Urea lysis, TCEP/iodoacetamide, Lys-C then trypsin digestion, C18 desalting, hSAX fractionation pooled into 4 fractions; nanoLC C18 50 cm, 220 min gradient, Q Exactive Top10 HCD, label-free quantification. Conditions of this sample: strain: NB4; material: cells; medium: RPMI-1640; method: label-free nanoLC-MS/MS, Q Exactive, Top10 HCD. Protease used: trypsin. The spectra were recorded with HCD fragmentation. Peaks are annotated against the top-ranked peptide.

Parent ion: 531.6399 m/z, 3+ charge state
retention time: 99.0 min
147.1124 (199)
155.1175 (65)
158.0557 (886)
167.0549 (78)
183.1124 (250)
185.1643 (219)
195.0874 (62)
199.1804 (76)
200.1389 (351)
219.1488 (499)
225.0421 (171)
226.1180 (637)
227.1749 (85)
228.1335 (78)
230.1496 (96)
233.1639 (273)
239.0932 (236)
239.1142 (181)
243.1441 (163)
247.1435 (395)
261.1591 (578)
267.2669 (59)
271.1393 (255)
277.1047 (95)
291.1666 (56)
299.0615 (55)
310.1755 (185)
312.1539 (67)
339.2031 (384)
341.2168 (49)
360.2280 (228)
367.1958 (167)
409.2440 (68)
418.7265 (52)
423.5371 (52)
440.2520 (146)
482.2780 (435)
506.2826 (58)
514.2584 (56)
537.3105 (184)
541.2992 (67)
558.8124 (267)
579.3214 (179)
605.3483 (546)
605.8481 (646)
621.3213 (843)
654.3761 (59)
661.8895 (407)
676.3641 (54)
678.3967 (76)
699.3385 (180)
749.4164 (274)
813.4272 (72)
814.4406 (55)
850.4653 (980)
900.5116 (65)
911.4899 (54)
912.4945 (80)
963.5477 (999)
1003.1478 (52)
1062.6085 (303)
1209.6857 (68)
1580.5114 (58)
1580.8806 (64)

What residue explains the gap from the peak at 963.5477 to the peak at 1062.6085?
The gap comes to 99.0608. The residue that fits is valine (V), residue mass 99.0684.

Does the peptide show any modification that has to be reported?
The answer is yes: carbamylation on the N-terminus.

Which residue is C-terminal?
The residue is lysine (K).

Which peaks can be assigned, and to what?
147.1124 [y(1)]; 158.0557 [b(1)]; 199.1804 [int. IL-CO]; 219.1488 [int. FV-CO]; 227.1749 [int. IL]; 230.1496 [int. TK]; 233.1639 [int. LF-CO]; 243.1441 [a(2)]; 247.1435 [int. FV]; 261.1591 [int. LF]; 271.1393 [b(2)]; 310.1755 [y(2)]; 312.1539 [int. PDV]; 360.2280 [int. LFV]; 367.1958 [b(3)-NH3]; 409.2440 [y(3)]; 440.2520 [int. KPDV]; 482.2780 [y(8)++]; 605.3483 [y(10)++]; 605.8481 [y(10)++ isotope]; 621.3213 [y(5)]; 661.8895 [y(11)++]; 749.4164 [y(6)]; 850.4653 [y(7)]; 963.5477 [y(8)]; 1062.6085 [y(9)]; 1209.6857 [y(10)]

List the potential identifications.
[+43.0058]-NILFVITKPDVYK
Confidence in the match: very strong

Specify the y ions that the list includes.
y1, y2, y3, y5, y6, y7, y8, y9, y10 and y11.

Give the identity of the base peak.
Peak m/z 963.5477 -> y(8): the last 8 residues (ITKPDVYK), charge 1+.

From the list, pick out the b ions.
b1 and b2.

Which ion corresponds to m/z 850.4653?
The peak at m/z 850.4653 is assigned to y(7), which represents the last 7 residues (TKPDVYK), charge 1+.